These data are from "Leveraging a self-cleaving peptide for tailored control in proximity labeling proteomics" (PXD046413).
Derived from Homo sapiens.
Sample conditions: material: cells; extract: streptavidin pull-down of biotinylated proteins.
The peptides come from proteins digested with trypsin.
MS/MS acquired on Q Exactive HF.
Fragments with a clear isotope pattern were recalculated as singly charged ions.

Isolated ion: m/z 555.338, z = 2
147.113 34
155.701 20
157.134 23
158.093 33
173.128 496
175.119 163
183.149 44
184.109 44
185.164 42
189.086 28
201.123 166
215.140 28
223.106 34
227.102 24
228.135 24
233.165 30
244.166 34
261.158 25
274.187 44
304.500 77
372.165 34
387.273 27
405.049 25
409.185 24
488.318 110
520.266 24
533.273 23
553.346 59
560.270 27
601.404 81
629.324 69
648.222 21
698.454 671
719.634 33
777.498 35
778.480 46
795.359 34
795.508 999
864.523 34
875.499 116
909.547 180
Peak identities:
y1-NH3 158.093
a2 173.128
y1 175.119
b2 201.123
int LT 215.140
int LN 228.135
y2 274.187
y3 387.273
y4 488.318
y5 601.404
y6 698.454
y7-H2O 777.498
y7-NH3 778.480
y7 795.508
y8 909.547
First choice: SLNPPLTIVR
ID confidence: high, 99%
Next best: nothing close
Monoisotopic mass: 1108.6604 Da
Intensity explained: 76%
Protein match: E3 ubiquitin-protein ligase TRIP12 (TRIP12, Q14669)
Position in protein: 1931-1940
Species: Homo sapiens